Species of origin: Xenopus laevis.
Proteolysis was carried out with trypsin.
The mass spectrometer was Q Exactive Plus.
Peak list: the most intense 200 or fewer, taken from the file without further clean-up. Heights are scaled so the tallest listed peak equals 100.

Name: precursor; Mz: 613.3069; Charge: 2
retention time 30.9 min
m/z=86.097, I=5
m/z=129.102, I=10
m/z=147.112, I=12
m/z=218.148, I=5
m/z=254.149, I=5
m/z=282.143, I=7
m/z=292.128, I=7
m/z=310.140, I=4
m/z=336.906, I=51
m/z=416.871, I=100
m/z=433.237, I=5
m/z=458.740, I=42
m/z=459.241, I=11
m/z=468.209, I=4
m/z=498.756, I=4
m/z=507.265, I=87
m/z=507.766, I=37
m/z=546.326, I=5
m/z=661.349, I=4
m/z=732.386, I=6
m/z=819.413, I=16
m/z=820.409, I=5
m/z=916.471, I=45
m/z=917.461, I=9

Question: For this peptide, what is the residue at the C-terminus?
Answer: That is lysine (K).

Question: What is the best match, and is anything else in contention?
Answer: [Gln->pyro-Glu]-QTPPSADLNTAK - 99%

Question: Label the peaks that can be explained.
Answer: y10++ (507.265); y9+ (916.471); y9++ (458.740); y10++ iso1 (507.766); y8+ (819.413); y1+ (147.112); y9++ iso1 (459.241); y1-H2O+ (129.102); a3+ (282.143); b3-H2O+ (292.128); y7+ (732.386); y5+ (546.326); y4+ (433.237); y2+ (218.148); imm L/I (86.097); PPSAD internal (468.209); b3+ (310.140); y6+ (661.349); y10-NH3++ (498.756)

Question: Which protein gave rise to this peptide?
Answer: Transforming acidic coiled-coil-containing protein 3 (tacc3, Q9PTG8), residues 349 to 360; it is shared, with other genes numbering 1.